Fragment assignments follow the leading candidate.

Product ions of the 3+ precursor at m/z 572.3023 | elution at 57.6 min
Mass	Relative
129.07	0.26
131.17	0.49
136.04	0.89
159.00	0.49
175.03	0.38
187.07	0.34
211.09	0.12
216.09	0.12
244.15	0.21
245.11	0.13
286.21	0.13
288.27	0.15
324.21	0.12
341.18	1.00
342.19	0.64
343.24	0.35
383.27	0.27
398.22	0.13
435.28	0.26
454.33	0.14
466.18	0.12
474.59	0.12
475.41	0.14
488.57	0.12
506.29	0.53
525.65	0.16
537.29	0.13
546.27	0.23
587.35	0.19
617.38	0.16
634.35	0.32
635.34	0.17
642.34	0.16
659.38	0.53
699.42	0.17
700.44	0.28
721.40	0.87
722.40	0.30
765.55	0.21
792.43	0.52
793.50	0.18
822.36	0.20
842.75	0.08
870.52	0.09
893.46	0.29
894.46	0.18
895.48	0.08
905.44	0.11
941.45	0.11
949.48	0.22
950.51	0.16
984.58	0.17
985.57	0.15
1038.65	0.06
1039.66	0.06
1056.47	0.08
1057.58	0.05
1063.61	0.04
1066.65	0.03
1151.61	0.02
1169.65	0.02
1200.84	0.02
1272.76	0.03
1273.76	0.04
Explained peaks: 136.04 is immonium Y; 175.03 is y1; 286.21 is a3; 288.27 is y2; 398.22 is b4-NH3; 435.28 is y3; 506.29 is y4; 546.27 is b5; 617.38 is y5-NH3; 634.35 is y5; 635.34 is y5 M+1; 659.38 is b6; 721.40 is y6; 722.40 is y6 M+1; 792.43 is y7; 793.50 is y7 M+1; 822.36 is b7; 893.46 is y8; 894.46 is y8 M+1; 905.44 is b8-H2O; 1038.65 is y9-H2O; 1056.47 is y9; 1057.58 is y9 M+1; 1063.61 is b10-H2O; 1151.61 is y10-H2O; 1169.65 is y10
Potential peptides: {"KNATMLYTASQAFLR": "99%"}
Mods: none; Molecular formula: C76H123N21O22S; Calculated mass: 1713.8872 Da; Mass error: -1.3 ppm; Explained intensity: 47%; Bond coverage: 10 of 14; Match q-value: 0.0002; Species: Mus musculus; Order taken from the database: K1-M5

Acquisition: Sample: Mus musculus. Conditions of this sample: strain: Swiss; material: brain synaptic membrane fraction; time: postnatal day 15. The proteins had been digested by trypsin. MS/MS on Orbitrap Fusion, fragmentation by HCD. MS2 resolution: low (0.5 m/z tolerance).